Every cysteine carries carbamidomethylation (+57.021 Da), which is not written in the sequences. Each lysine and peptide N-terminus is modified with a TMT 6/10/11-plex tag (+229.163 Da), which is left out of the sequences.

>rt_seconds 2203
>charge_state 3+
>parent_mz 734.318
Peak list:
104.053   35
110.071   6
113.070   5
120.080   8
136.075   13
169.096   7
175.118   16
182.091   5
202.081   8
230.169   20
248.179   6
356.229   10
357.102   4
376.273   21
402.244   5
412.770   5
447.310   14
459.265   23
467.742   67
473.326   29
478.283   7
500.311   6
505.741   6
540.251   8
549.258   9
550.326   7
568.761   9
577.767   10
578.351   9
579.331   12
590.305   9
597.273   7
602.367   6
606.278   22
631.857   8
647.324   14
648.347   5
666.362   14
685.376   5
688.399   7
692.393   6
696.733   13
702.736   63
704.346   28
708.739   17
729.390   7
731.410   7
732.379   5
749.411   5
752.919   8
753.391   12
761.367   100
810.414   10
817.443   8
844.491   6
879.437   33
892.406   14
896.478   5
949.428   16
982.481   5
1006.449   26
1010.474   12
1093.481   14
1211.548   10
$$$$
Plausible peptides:
- TFTSSGS[Phospho]MSGGMGGGMGGGIR: confident, 99%
PTMs: phosphorylation on S7
Molecular formula: C82[13C]4H143N25[15N]O33PS3
Theoretical neutral mass: 2199.9315 Da
Matched intensity: 49%
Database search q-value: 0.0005
Precursor neutral mass: 2199.932 Da
Interpreted peaks:
ion	m/z
y9	761.367
Imm-M	104.053
b7-H3PO4	879.437
y8	704.346
y12	1006.449
y5	459.265
cleaved tag	230.169
y1	175.118
y11	949.428
b4	666.362
y10	892.406
y7	647.324
y13	1093.481
b8-H3PO4	1010.474
b5	753.391
b3	579.331
b11-H3PO4	1211.548
b6	810.414
y6	590.305
internal-SGG	202.081
Imm-F	120.080
b2	478.283
b4-H2O	648.347
y4	402.244

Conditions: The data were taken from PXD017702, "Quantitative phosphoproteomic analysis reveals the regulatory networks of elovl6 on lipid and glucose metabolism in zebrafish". Organism: Danio rerio. Conditions of this sample: material: liver; extract: IMAC phosphopeptide enrichment; tmt mix: wild type and elovl6 knockout livers. Digestion enzyme: trypsin. The measurements used Q Exactive Plus as the mass spectrometer and HCD for fragmentation.